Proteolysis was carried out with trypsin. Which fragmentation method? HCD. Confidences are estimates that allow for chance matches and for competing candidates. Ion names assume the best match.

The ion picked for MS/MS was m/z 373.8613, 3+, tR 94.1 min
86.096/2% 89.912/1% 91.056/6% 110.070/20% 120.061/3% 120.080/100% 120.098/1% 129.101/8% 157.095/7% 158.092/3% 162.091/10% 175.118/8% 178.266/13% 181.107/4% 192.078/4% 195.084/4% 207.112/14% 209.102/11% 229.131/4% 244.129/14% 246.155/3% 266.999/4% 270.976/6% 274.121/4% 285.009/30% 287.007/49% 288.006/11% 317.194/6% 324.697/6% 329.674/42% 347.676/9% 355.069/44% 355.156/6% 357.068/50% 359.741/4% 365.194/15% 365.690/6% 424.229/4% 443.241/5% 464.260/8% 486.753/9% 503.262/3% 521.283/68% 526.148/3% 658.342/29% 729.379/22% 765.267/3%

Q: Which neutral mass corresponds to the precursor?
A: 1118.562 Da, from (m/z − 1.00728) × 3.

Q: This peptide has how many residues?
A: Residue count: 11.

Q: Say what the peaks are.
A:
y1 +R 175.118
y2 +A 246.155
y3 +A 317.194
y4 +F 464.260
y5 +G 521.283
y6 +H 658.342
y6^2 329.674
y7 +A 729.379
y7^2 365.194
y9^2 +GV 443.241
y10^2 +S 486.753
y1-NH3 158.092
y2-NH3 229.131
b3-H2O 274.121
a2 207.112
GV-CO internal 129.101
GV internal 157.095
AH-CO internal 181.107
AH internal 209.102
SGV internal 244.129
imm. H 110.070
imm. F 120.080

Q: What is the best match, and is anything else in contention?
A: FSGVAHGFAAR, 0.99

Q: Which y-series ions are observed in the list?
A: y1, y2, y3, y4, y5, y6, y7, y9 and y10.

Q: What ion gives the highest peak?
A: What appears at m/z 120.080 is imm. F, namely the immonium ion of phenylalanine.

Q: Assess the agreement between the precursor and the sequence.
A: The theoretical m/z is 373.8613, which gives an error of 0.0 ppm.

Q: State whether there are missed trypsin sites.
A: It has none.